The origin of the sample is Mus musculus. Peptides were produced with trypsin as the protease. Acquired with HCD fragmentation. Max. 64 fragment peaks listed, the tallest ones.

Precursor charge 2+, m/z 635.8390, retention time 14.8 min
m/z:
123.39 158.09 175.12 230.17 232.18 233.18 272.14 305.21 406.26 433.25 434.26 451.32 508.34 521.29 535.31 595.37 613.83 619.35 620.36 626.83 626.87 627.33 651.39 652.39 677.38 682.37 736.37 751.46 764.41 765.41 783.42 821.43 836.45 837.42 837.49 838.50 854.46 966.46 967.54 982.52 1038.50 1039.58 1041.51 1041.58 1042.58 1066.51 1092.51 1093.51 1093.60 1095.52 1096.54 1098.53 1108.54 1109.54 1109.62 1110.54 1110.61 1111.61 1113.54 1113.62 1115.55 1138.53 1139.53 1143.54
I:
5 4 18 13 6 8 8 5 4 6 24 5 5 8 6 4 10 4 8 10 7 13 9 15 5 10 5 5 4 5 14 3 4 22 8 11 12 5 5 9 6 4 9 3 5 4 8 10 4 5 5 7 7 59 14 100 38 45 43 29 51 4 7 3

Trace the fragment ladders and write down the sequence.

Precursor m/z = 635.8390, charge = 2+, neutral mass = 1269.663 Da.

y series, C-terminal end first, starting from the mass of water plus a proton (19.018):
y1 175.12: +156.10 = R
y? 736.37: +561.25 = an unresolved gap
y? 837.42: +101.05 = T
Delta mass, final y ion to intact peptide (MH+): 433.25 = E with the terminal +304.21

b series, read from the N-terminus, starting from a proton (1.007):
b1 434.26: +433.25 = E with the terminal +304.21
b2 535.31: +101.05 = T
b3 682.37: +147.06 = F
b4 783.42: +101.05 = T
b5 854.46: +71.04 = A
b6 982.52: +128.06 = Q
From the final b ion to the whole peptide (MH+ minus water): 270.14 = a gap, perhaps N + R

Given the precursor mass, the b ion at 982.52 and the y ion at 175.12 break bonds that are 114.04 apart: N

Peptide match [+304.2071]-ETFTAQNR; calc. mass 1269.664 Da.

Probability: 0.99
Peak labels: b1 at 434.26, y7 at 837.42, y1 at 175.12, b4 at 783.42, prec-NH3++ at 627.33, b5 at 854.46, b3 at 682.37, prec-H2O++ at 626.83, b6 at 982.52, y2-NH3 at 272.14, b2 at 535.31, b4-H2O at 765.41, y6 at 736.37, tag ion at 305.21, y1-NH3 at 158.09, a1 at 406.26, b5-H2O at 836.45